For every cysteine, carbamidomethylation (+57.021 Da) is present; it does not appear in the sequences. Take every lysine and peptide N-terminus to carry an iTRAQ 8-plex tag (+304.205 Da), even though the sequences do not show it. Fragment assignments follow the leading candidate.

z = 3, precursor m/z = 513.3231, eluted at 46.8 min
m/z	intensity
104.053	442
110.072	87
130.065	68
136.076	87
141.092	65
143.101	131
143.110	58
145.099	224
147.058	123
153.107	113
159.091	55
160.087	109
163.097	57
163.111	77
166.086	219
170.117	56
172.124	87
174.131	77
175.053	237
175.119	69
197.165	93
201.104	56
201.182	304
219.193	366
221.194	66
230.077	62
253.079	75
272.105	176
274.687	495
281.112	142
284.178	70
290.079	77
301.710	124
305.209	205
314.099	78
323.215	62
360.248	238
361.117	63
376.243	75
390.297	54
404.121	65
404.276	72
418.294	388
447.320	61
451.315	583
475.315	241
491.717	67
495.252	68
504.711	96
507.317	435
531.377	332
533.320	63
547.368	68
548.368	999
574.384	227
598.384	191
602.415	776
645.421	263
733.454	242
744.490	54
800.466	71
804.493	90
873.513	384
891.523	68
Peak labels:
ion	m/z
imm. M	104.053
y2 2+	274.687
intact tag	305.209
a1	390.297
b1	418.294
y1	451.315
precursor-H2O 3+	507.317
b2	531.377
y2	548.368
b3	602.415
b4	733.454
b5	804.493
b6-H2O	873.513
b6	891.523
Best candidate: ILAMASVPK
Assignment confidence: confident
Other possibilities: none close
Mods: only the fixed ones | Chemical formula: C56[13C]14H124N16[15N]2O17S | Share of listed intensity explained: 49% | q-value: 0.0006 | Protein's organism: Penaeus vannamei | Observed mass: 1536.947 Da | Stretches of unproven order: none

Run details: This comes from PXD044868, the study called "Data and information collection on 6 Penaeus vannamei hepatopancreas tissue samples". The sample was prepared from Penaeus vannamei. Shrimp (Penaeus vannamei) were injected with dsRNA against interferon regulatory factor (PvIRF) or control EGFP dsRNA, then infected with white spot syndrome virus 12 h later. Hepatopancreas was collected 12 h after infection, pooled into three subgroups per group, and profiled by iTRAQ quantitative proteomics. Hepatopancreas protein extraction, iTRAQ labelling of pooled subgroups (3 per group), LC-MS/MS on a Q Exactive HF. Protease used: trypsin. Acquired on Q Exactive HF.